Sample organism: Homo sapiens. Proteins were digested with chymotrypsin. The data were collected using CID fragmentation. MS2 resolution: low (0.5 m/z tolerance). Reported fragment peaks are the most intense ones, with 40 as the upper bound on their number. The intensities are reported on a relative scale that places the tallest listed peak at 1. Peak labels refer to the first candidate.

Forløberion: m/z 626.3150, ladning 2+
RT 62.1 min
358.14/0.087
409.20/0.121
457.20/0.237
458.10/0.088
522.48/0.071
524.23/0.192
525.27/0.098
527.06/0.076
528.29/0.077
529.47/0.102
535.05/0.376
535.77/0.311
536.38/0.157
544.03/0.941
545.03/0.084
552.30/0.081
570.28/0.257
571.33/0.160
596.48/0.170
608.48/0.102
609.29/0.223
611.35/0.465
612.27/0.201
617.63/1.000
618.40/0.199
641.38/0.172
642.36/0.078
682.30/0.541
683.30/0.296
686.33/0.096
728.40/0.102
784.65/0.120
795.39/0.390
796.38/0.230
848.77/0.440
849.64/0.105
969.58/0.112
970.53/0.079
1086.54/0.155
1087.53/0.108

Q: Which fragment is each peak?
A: 409.20 y3 +SRF; 524.23 y4 +D; 611.35 y5 +S; 682.30 y6 +A; 795.39 y7 +L; 358.14 b3 +LDE; 457.20 b4 +V; 570.28 b5 +L; 641.38 b6 +A; 728.40 b7 +S; 1086.54 b10 +DSR; 544.03 b10 2+; 552.30 b5-H2O; 617.63 parent-H2O 2+; 458.10 b4 M+1; 612.27 y5 M+1; 642.36 b6 M+1; 683.30 y6 M+1; 796.38 y7 M+1; 1087.53 b10 M+1

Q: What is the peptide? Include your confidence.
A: LDEVLASDSRF [99%]

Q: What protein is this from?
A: Alpha-N-acetylglucosaminidase (NAGLU, P54802), residues 606 to 616.